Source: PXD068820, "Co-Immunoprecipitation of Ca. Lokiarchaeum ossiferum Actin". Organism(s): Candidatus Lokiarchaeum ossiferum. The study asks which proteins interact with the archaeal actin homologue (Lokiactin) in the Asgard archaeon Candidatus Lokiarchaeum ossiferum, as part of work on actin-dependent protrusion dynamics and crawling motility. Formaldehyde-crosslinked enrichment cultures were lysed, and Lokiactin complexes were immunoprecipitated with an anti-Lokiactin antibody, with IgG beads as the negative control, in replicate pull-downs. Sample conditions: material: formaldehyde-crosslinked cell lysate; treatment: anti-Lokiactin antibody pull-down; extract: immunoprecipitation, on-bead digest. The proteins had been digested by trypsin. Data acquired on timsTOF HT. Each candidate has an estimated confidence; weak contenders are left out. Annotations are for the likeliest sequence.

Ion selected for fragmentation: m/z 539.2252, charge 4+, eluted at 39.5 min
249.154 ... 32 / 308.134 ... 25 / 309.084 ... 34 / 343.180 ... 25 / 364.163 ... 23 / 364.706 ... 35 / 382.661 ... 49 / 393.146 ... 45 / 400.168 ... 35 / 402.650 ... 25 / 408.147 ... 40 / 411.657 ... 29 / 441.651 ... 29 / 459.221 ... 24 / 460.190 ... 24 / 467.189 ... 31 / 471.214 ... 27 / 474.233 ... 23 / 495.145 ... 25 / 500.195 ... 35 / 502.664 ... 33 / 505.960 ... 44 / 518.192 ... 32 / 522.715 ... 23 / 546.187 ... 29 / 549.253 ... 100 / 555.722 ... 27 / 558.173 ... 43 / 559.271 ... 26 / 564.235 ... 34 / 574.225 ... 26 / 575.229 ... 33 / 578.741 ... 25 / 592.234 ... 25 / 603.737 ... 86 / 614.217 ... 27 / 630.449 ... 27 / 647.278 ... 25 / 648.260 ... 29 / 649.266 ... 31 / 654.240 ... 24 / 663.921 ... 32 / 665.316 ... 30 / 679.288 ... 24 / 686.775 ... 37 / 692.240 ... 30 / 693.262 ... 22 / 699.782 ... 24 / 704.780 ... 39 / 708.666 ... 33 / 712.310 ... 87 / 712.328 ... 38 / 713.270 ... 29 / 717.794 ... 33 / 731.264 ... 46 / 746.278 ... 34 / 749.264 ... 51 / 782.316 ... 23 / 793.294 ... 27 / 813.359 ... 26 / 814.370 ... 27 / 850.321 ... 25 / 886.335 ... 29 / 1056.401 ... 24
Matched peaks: y(5) at 549.253 | y(6) at 712.310 | y(7) at 813.359 | b(5) at 614.217 | b(10) at 1056.401 | b(4)-NH3 at 460.190 | y(7) M+1 at 814.370
Top hit: QYANDNGVDGVWTYDDATK with a sodium ion in place of a proton (+21.982 Da) (unlocalised)
Estimated probability: 0.40
Other possibilities: none of these, probability 0.60